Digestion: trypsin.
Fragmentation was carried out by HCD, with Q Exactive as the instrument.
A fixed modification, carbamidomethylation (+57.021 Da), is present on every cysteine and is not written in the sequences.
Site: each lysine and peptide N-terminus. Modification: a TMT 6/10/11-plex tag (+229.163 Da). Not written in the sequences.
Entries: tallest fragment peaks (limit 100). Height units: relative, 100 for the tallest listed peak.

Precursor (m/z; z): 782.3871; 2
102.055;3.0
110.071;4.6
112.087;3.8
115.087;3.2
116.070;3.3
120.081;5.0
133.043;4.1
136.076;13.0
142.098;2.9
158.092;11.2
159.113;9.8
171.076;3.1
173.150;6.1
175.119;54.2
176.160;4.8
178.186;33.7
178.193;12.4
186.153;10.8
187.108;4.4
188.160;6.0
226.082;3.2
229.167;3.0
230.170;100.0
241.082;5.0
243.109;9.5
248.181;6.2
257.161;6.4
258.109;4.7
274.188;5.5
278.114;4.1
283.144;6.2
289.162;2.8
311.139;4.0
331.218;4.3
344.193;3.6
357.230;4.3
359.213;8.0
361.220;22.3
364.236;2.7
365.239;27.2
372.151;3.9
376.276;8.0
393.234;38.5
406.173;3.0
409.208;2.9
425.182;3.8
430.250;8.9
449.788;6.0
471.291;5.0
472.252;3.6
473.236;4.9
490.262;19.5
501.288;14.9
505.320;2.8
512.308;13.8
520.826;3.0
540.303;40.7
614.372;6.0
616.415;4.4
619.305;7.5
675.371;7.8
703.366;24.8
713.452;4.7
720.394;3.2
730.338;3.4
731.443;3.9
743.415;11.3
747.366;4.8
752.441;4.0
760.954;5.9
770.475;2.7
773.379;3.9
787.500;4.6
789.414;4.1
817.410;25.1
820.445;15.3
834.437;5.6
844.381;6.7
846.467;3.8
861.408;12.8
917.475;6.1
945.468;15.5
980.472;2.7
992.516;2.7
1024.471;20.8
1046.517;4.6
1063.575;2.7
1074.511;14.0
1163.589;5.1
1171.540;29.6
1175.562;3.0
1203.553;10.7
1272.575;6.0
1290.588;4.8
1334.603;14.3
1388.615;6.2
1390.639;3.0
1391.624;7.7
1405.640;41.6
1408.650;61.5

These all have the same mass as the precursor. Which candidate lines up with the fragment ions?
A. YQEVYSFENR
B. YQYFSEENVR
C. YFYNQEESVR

Choose C, YFYNQEESVR.

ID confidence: very strong
Labelled peaks: 175.119 y1, 274.188 y2, 361.220 y3, 490.262 y4, 619.305 y5, 747.366 y6, 861.408 y7, 1024.471 y8, 1171.540 y9, 393.234 b1, 540.303 b2, 703.366 b3, 817.410 b4, 945.468 b5, 1074.511 b6, 1203.553 b7, 1290.588 b8, 158.092 y1-NH3, 257.161 y2-NH3, 344.193 y3-NH3, 472.252 y4-H2O, 473.236 y4-NH3, 730.338 y6-NH3, 844.381 y7-NH3, 1272.575 b8-H2O, 365.239 a1, 512.308 a2, 675.371 a3, 789.414 a4, 917.475 a5, 1046.517 a6, 1175.562 a7, 773.379 p-H2O^2, 159.113 internal SV-CO, 187.108 internal SV, 243.109 internal NQ, 258.109 internal QE, 278.114 internal YN, 283.144 internal FY-CO, 311.139 internal FY, 372.151 internal NQE, 406.173 internal YNQ, 425.182 internal FYN, 102.055 E immonium, 112.087 R-NH3 immonium, 120.081 F immonium, 136.076 Y immonium, 230.170 intact tag